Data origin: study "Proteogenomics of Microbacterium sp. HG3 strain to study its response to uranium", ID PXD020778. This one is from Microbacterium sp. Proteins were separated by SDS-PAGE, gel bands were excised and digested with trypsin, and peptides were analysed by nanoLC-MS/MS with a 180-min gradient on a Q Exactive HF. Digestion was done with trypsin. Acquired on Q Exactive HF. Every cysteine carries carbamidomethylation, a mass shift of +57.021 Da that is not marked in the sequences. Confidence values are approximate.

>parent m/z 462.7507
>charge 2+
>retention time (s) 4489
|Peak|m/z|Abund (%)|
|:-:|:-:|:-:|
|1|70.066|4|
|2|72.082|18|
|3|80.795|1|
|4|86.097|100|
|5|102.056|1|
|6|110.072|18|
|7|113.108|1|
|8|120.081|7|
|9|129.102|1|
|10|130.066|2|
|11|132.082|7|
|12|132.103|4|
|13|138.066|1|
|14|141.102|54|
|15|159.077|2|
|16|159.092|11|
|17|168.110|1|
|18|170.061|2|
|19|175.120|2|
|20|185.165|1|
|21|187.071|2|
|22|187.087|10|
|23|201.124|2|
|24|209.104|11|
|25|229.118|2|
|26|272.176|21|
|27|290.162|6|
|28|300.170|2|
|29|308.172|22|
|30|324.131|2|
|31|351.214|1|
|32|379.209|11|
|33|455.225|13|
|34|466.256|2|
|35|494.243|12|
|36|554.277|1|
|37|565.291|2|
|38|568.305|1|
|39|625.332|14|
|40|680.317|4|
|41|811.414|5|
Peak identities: imm. L/I = 86.097; int. GLH = 308.172; a2 = 272.176; imm. H = 110.072; y6 = 625.332; y4 = 455.225; imm. W = 159.092; int. HA = 209.104; int. GLHA = 379.209; y7 = 811.414; y1 = 132.103; b2 = 300.170; y2-H2O = 229.118; int. HAD = 324.131; int. AD = 187.071; int. AD-CO = 159.077; y5 = 568.305
Ranking:
* LWGLHADL (prob. 99%)
Mods: none
Formula: C44H65N11O11
Theoretical neutral mass: 923.4865 Da
Precursor error: +0.4 ppm
Neutral mass: 923.487 Da
Residues the ladder does not order: H5-D7